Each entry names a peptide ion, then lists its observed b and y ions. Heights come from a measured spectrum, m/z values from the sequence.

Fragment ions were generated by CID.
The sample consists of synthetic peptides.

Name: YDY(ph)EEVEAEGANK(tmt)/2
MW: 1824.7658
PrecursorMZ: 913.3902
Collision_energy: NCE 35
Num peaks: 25
376.2757 200 y1+
474.2534 30 y7++
490.3187 270 y2+
522.1272 100 b3+
561.3558 120 y3+
588.3089 20 y9++
618.3773 999 y4+
651.1698 110 b4+
652.8302 20 y10++
747.4199 539 y5+
774.3450 50 y11++
780.2124 190 b5+
818.4570 629 y6+
831.8585 50 y12++
879.2808 370 b6+
947.4995 709 y7+
1008.3234 280 b7+
1046.5680 200 y8+
1079.3605 230 b8+
1175.6106 110 y9+
1208.4031 350 b9+
1265.4246 50 b10+
1304.6532 50 y10+
1336.4617 160 b11+
1450.5046 80 b12+

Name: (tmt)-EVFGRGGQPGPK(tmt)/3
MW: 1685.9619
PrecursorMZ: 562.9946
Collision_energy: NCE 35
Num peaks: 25
237.1679 111 y2++
265.6786 37 y3++
314.2050 333 y4++
359.2128 259 b1+
376.2757 185 y1+
409.7397 296 b5++
438.2505 37 b6++
458.2812 351 b2+
466.7612 111 b7++
473.3285 500 y2+
513.3063 55 y8++
530.3500 851 y3+
541.8170 222 y9++
579.3169 55 b9++
605.3496 148 b3+
607.8276 222 b10++
615.3513 407 y10++
627.4027 999 y4+
656.3540 74 b11++
662.3711 148 b4+
664.8854 629 y11++
755.4613 37 y5+
812.4828 19 y6+
869.5042 166 y7+
1060.5737 92 b8+

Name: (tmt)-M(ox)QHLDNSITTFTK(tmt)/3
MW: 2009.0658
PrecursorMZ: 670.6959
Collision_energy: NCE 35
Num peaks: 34
321.6652 40 b3++
376.2757 270 y1+
377.2056 60 b1+
378.2072 50 b4++
413.7472 10 y5++
435.7207 150 b5++
470.2893 10 y6++
477.3234 849 y2+
492.7422 230 b6++
505.2642 50 b2+
513.8053 20 y7++
536.2582 340 b7++
570.8267 40 y8++
592.8002 340 b8++
624.3918 599 y3+
628.3402 20 y9++
642.3231 100 b3+
643.3240 679 b9++
684.8823 549 y10++
693.8479 170 b10++
725.4395 490 y4+
753.4117 130 y11++
755.4072 60 b4+
767.3821 230 b11++
817.9059 260 b12++
826.4872 999 y5+
870.4341 40 b5+
939.5712 90 y6+
984.4771 20 b6+
1026.6033 50 y7+
1071.5090 10 b7+
1140.6462 30 y8+
1184.5931 50 b8+
1255.6731 20 y9+

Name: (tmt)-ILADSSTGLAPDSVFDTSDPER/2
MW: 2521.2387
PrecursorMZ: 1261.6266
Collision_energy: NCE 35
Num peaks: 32
401.2143 519 y3+
456.3383 100 b2+
516.2413 10 y4+
527.3754 120 b3+
603.2733 20 y5+
642.4024 699 b4+
704.3210 420 y6+
729.4344 130 b5+
816.4664 130 b6+
819.3479 60 y7+
917.5141 140 b7+
966.4163 110 y8+
974.5356 350 b8+
1065.4847 40 y9+
1087.6196 759 b9+
1152.5167 809 y10+
1158.6567 999 b10+
1267.5437 50 y11+
1364.5964 889 y12+
1370.7365 450 b12+
1435.6335 430 y13+
1457.7686 30 b13+
1548.7177 80 y14+
1556.8369 70 b14+
1605.7391 200 y15+
1703.9053 50 b15+
1706.7867 110 y16+
1793.8188 80 y17+
1818.9323 270 b16+
1880.8508 410 y18+
1919.9800 20 b17+
1995.8778 70 y19+

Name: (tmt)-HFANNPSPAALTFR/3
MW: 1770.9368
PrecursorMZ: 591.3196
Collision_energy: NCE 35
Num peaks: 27
293.1710 10 b3++
322.1874 10 y2+
350.1924 90 b4++
367.2291 30 b1+
388.2267 280 y7++
407.2139 529 b5++
423.2350 50 y3+
455.7403 190 b6++
480.2691 310 y9++
499.2563 779 b7++
514.2975 40 b2+
536.3191 60 y4+
537.2905 70 y10++
547.7827 30 b8++
583.3012 60 b9++
607.3562 90 y5+
618.8198 50 b10++
675.3618 40 b11++
678.3933 40 y6+
699.3776 80 b4+
703.3647 20 y13++
725.8857 10 b12++
775.4461 999 y7+
813.4205 240 b5+
862.4781 70 y8+
959.5309 150 y9+
997.5053 90 b7+

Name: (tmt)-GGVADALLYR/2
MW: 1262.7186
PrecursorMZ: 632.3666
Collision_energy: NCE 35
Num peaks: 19
287.1917 210 b1+
338.1823 150 y2+
344.2131 290 b2+
411.2294 10 y7++
443.2816 759 b3+
451.2664 120 y3+
489.2744 290 y9++
514.3187 929 b4+
564.3504 60 y4+
629.3456 310 b5+
635.3875 190 y5+
700.3827 490 b6+
750.4145 150 y6+
813.4668 999 b7+
821.4516 290 y7+
920.5200 80 y8+
926.5508 909 b8+
977.5414 180 y9+
1089.6141 539 b9+

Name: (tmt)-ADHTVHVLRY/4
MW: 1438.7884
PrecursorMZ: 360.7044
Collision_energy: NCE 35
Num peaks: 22
229.8027 69 y5+++
262.8255 207 y6+++
275.6710 930 y4++
277.1502 207 b3++
297.4942 310 b6+++
327.6741 103 b4++
330.5171 34 b7+++
338.1823 241 y2+
342.1944 413 y8+++
344.2005 276 y5++
368.2117 138 b8+++
377.2083 69 b5++
393.7347 138 y6++
416.2343 413 b2+
420.2455 310 b9+++
444.2585 517 y7++
445.7377 964 b6++
451.2664 999 y3+
550.3348 344 y4+
551.8140 103 b8++
687.3937 34 y5+
753.4092 138 b5+

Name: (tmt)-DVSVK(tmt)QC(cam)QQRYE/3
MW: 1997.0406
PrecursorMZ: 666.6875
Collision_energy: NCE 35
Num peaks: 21
311.1237 42 y2+
345.1971 271 b1+
444.2656 83 b2+
467.2249 62 y3+
494.3156 229 b5++
531.2976 125 b3+
558.3448 271 b6++
595.2834 62 y4+
630.3660 146 b4+
638.3602 146 b7++
684.8482 146 y8++
702.3895 354 b8++
723.3420 62 y5+
734.3824 83 y9++
766.4188 395 b9++
777.8984 229 y10++
827.4326 999 y11++
844.4694 21 b10++
883.3727 83 y6+
987.6239 21 b5+
1011.4313 83 y7+

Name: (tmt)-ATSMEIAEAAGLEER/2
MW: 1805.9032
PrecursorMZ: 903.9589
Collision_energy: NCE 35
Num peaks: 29
301.2073 130 b1+
304.1616 180 y2+
402.2550 130 b2+
433.2041 40 y3+
489.2870 190 b3+
546.2882 30 y4+
603.3097 220 y5+
620.3275 220 b4+
674.3468 220 y6+
703.3350 50 y13++
745.3839 899 y7+
749.3701 999 b5+
753.8589 20 y14++
862.4542 709 b6+
874.4265 300 y8+
933.4913 450 b7+
945.4636 629 y9+
1058.5476 639 y10+
1062.5339 729 b8+
1133.5710 380 b9+
1187.5902 380 y11+
1204.6082 340 b10+
1261.6295 220 b11+
1318.6307 230 y12+
1374.7136 130 b12+
1405.6627 360 y13+
1503.7562 350 b13+
1506.7104 390 y14+
1632.7988 200 b14+

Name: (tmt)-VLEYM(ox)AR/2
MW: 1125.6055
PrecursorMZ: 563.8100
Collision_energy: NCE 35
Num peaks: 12
175.1190 120 y1+
246.1561 70 y2+
329.2386 500 b1+
393.1915 10 y3+
442.3227 290 b2+
556.2548 529 y4+
571.3653 999 b3+
685.2974 150 y5+
734.4286 839 b4+
798.3815 639 y6+
881.4640 330 b5+
952.5011 260 b6+

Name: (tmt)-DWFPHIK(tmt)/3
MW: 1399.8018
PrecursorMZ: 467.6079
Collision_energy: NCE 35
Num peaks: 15
313.7130 130 y3++
345.1971 270 b1+
362.2394 589 y4++
376.2757 669 y1+
435.7736 20 y5++
456.7319 400 b5++
489.3598 999 y2+
513.2739 120 b6++
528.8132 270 y6++
531.2765 90 b2+
626.4187 240 y3+
678.3448 849 b3+
723.4715 90 y4+
775.3976 70 b4+
912.4565 20 b5+

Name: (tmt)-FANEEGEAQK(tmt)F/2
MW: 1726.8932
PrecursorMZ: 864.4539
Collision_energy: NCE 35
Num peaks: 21
377.2386 140 b1+
448.2757 110 b2+
523.3442 180 y2+
562.3187 150 b3+
583.7982 10 y8++
651.4027 100 y3+
676.3382 20 y10++
691.3613 270 b4+
722.4398 400 y4+
781.9144 999 b10++
820.4039 470 b5+
851.4824 60 y5+
877.4253 70 b6+
908.5039 470 y6+
1006.4679 370 b7+
1037.5465 280 y7+
1077.5050 150 b8+
1166.5891 120 y8+
1205.5636 180 b9+
1280.6320 210 y9+
1351.6691 280 y10+